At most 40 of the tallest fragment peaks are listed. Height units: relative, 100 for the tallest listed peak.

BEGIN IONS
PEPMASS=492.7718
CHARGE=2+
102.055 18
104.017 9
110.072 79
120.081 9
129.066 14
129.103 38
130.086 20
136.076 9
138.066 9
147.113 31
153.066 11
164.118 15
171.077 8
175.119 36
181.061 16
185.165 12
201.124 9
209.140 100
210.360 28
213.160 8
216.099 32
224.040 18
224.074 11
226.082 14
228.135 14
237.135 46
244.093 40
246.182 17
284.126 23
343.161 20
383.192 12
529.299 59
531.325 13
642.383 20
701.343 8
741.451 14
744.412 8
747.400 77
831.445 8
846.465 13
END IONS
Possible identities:
1. NEVLPADVK (confidence 99%)
Modified residues: none
Chemical formula: C43H73N11O15
Mass error: +0.3 ppm
Source protein: Transketolase (tkt, P45694)
Position in protein: 600-608
Observed mass: 983.529 Da
Peak assignments: 147.113 y1, 246.182 y2, 529.299 y5, 642.383 y6, 741.451 y7, 244.093 b2, 343.161 b3, 129.103 y1-H2O, 130.086 y1-NH3, 226.082 b2-H2O, 216.099 a2, 284.126 int(PAD), 383.192 int(PADV), 102.055 imm E

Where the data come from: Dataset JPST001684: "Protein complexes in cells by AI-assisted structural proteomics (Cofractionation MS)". Material from Bacillus subtilis subsp. subtilis str. 168 was analysed. Sample conditions: strain: 168. Enzyme: trypsin. Run on Q Exactive.